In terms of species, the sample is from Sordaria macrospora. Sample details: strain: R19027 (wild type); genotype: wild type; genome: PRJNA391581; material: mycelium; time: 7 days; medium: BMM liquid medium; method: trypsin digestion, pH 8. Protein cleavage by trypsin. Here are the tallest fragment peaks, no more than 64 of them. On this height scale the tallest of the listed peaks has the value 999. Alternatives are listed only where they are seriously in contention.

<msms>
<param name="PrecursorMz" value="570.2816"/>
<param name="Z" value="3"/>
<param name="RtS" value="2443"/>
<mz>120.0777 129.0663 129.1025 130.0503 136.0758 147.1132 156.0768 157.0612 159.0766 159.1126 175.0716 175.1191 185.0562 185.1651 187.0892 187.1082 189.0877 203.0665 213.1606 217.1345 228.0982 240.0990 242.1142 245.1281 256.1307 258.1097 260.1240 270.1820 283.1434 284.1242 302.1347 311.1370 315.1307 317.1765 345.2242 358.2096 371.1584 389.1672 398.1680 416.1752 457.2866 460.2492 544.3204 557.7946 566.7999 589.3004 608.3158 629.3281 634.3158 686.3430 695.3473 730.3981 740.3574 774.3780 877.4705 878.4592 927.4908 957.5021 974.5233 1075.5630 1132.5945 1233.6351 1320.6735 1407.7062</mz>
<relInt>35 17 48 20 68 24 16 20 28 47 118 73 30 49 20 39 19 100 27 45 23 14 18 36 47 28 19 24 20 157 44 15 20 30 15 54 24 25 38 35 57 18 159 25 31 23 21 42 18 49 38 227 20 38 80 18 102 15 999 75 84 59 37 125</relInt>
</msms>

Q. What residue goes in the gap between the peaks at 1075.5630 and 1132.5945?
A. The gap amounts to 57.0315; the matching residue is glycine (G) at residue mass 57.0215.

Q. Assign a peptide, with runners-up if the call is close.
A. DSVSSTGTPFWSGPKR
Est. probability: 99%

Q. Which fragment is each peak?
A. 159.0766 internal TG | 159.1126 internal SV-CO | 175.0716 a2 | 175.1191 y1 | 185.0562 b2-H2O | 187.1082 internal SV | 189.0877 internal ST | 203.0665 b2 | 217.1345 internal PF-CO | 242.1142 internal SGP | 245.1281 internal PF | 256.1307 internal GTP | 260.1240 internal TGT | 284.1242 b3-H2O | 302.1347 b3 | 371.1584 b4-H2O | 389.1672 b4 | 457.2866 y4 | 544.3204 y5 | 557.7946 y10-H2O(2+) | 566.7999 y10(2+) | 608.3158 y11-H2O(2+) | 695.3473 y13-H2O(2+) | 730.3981 y6 | 877.4705 y7 | 957.5021 y8-NH3 | 974.5233 y8 | 1075.5630 y9 | 1132.5945 y10 | 1233.6351 y11 | 1320.6735 y12 | 1407.7062 y13